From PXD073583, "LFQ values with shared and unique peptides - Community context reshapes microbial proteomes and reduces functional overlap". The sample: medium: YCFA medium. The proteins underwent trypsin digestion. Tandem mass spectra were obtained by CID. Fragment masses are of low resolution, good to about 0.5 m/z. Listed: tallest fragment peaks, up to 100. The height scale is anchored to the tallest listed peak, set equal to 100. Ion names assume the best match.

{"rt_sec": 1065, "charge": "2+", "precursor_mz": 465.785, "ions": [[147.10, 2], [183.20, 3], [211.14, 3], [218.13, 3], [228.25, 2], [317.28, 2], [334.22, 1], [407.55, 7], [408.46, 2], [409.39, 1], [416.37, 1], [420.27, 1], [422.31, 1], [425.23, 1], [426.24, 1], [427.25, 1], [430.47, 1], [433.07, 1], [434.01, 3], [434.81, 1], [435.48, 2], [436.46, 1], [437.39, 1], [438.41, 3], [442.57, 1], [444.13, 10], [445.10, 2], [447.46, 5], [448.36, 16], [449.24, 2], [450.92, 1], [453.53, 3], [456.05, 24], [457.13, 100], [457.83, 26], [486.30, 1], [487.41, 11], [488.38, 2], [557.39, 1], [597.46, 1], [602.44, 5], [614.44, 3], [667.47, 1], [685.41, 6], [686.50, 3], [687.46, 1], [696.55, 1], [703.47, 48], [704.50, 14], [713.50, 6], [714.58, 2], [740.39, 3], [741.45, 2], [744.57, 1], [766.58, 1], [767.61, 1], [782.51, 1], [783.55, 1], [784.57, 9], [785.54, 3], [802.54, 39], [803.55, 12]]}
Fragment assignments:
  218.13 y2
  317.28 y3
  487.41 y5
  602.44 y6
  703.47 y7
  802.54 y8
  228.25 b2
  444.13 b4
  614.44 b6
  713.50 b7
  784.57 b8
  685.41 y7-H2O
  211.14 b2-NH3
  457.13 precursor-H2O++
  445.10 b4 13C
  488.38 y5 13C
  704.50 y7 13C
  714.58 b7 13C
  803.55 y8 13C
Proposed peptide: KVTDAVVAK (almost certain, 99%)
Molecular formula: C41H75N11O13; Backbone bonds with an ion: 7 of 8; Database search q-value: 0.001; From protein: Radical SAM core domain-containing protein (SAMN02745229_03801, A0A1M6EWQ8); Residues: 64-72; Organism: Butyrivibrio fibrisolvens; Neutral mass: 929.555 Da; Order not shown by the fragments: A5-V6